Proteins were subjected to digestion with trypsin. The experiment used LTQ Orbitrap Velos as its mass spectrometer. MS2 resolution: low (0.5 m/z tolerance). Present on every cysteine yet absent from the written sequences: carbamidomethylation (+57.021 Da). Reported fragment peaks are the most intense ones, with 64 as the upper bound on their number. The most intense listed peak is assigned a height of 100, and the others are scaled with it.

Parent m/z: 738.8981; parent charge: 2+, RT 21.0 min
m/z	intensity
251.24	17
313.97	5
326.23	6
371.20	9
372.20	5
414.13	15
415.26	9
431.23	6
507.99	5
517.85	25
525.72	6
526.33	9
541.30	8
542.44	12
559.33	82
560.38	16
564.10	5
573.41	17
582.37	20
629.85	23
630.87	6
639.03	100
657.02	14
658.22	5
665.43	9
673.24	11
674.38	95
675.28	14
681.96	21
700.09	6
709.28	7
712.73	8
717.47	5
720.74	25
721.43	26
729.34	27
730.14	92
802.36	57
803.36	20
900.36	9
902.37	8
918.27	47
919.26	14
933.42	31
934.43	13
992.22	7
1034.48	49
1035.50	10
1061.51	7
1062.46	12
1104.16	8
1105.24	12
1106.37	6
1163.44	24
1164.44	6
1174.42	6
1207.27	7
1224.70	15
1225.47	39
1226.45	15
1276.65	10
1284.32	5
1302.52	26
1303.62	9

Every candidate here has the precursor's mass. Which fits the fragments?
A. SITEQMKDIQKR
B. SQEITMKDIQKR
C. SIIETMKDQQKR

C
Matched b and y ions by option: 8 for A, 7 for B and 15 for C.

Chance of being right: 99%
Peaks accounted for: b3+ = 313.97 | y3-NH3+ = 414.13 | y3+ = 431.23 | y8++ = 517.85 | b5-H2O+ = 526.33 | y4-H2O+ = 541.30 | y4+ = 559.33 | y4+ isotope = 560.38 | y9-H2O++ = 573.41 | y9++ = 582.37 | y10++ = 639.03 | y5+ = 674.38 | precursor-H2O++ = 730.14 | y6+ = 802.36 | b8-H2O+ = 900.36 | b8+ = 918.27 | b8+ isotope = 919.26 | y7+ = 933.42 | y7+ isotope = 934.43 | y8+ = 1034.48 | y8+ isotope = 1035.50 | y9+ = 1163.44 | y9+ isotope = 1164.44 | b10+ = 1174.42 | y10+ = 1276.65 | b11+ = 1302.52 | b11+ isotope = 1303.62